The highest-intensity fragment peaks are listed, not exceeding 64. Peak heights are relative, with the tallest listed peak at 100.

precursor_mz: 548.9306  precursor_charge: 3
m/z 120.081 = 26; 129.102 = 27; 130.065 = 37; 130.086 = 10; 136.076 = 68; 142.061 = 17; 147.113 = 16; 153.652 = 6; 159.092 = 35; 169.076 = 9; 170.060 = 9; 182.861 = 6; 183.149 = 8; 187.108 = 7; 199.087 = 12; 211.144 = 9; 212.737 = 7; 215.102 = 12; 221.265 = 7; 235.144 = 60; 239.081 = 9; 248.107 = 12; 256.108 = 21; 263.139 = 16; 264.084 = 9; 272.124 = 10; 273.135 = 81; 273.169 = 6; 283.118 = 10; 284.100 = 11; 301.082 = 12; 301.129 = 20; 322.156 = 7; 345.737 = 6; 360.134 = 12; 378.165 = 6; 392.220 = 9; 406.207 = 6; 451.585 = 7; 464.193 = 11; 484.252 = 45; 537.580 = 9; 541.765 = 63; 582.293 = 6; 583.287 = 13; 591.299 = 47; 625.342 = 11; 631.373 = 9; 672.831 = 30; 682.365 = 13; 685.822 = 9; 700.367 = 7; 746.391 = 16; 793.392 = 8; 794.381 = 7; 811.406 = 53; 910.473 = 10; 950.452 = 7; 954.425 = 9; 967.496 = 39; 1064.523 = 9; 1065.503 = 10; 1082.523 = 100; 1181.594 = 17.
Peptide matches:
#1 KTSM[+15.9949]GRLMFPM[+15.9949]DAK	very low, 25%
#2 KTSMGRLM[+15.9949]FPM[+15.9949]DAK	very low, 20%
#3 KTSM[+15.9949]GRLM[+15.9949]FPMDAK	very low, 15%
Ions assigned (best match): 120.08 Imm-F, 129.10 y1-18, 130.09 y1-17, 147.11 y1, 159.09 b3(2+), 582.29 y10-18(2+), 583.29 b10(2+), 591.30 y10(2+), 950.45 y8-18, 1181.59 y10

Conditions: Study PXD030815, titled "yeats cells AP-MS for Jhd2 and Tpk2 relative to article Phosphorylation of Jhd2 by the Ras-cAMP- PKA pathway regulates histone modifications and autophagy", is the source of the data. Organism(s): Saccharomyces cerevisiae. Protease: trypsin. How were the spectra acquired? On Q Exactive HF, using HCD.